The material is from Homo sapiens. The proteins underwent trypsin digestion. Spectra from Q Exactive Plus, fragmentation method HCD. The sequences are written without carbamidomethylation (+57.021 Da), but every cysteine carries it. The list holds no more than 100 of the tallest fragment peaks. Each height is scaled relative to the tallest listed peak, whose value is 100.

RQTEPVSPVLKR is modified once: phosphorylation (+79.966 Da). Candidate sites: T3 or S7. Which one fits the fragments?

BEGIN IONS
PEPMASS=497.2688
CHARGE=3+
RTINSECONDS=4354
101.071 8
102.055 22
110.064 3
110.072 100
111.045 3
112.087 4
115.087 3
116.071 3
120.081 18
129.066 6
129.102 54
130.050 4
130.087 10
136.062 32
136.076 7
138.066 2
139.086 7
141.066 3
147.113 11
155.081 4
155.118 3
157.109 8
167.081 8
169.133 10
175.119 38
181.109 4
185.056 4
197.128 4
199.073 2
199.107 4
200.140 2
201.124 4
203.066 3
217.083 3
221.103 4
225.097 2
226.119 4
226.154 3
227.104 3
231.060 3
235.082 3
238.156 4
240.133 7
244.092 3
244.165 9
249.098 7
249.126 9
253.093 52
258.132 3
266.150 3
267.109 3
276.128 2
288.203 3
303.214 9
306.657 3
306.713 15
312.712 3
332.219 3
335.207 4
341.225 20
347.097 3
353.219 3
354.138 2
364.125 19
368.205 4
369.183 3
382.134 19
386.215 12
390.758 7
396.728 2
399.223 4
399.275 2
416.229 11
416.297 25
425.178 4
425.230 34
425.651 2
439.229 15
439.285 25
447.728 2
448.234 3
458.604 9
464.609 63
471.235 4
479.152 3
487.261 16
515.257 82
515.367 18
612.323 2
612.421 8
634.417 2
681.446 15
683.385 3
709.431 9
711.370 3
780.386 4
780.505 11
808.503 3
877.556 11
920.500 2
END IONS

Checked against b5++ at 306.657, b3+ at 386.215 and b4+ at 515.257: S7 fits, no fit for T3. Result: site S7, RQTEPVS(ph)PVLKR.

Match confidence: 99%
Explained peaks: y1+ = 175.12, y2+ = 303.21, y3+ = 416.30, y4+ = 515.37, y5+ = 612.42, y5++ = 306.71, b3+ = 386.22, b4+ = 515.26, b4++ = 258.13, b5++ = 306.66, y1-H2O+ = 157.11, y3-NH3+ = 399.28, y3-NH3++ = 200.14, y6-H3PO4+ = 681.45, y6-H3PO4++ = 341.23, y7-H3PO4+ = 780.51, y7-H3PO4++ = 390.76, y8-H3PO4+ = 877.56, y8-H3PO4++ = 439.29, b3-H2O+ = 368.21, b4-H2O++ = 249.13, b8-H3PO4++ = 439.23, a4+ = 487.26, precursor-H3PO4+++ = 464.61, PVS(ph) internal = 364.13, immonium Q = 101.07, immonium E = 102.06, immonium R-NH3 = 112.09